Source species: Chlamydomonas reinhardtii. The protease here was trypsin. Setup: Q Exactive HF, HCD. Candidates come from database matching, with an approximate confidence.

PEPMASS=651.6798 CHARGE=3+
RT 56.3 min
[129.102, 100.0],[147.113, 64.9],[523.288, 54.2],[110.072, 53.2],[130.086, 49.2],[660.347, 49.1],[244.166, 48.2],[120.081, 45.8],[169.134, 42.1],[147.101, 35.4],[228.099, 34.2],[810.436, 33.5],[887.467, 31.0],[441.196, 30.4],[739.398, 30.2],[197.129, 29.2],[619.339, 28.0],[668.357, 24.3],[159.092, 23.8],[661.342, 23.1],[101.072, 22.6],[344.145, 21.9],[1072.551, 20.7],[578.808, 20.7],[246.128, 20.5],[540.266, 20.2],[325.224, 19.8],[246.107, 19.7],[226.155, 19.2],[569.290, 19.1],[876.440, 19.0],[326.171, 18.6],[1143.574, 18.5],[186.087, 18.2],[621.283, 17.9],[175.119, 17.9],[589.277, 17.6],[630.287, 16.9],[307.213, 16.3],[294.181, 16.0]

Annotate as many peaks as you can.
y1 = 147.11, y2 = 294.18, y5 = 523.29, y6 = 660.35, y8 = 887.47, y10 = 1072.55, b2 = 226.16, b3 = 325.22, b5 = 569.29, b6 = 668.36, b7 = 739.40, b8 = 810.44, y1-H2O = 129.10, y1-NH3 = 130.09, b3-H2O = 307.21, b6-NH3++ = 326.17, internal PV-CO = 169.13, internal GQ = 186.09, internal PV = 197.13, internal VED = 344.15, internal PVED = 441.20, internal PVEDV = 540.27, immonium Q = 101.07, immonium H = 110.07, immonium F = 120.08

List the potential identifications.
KPVEDVAAAGQNLHGATFK [near certain]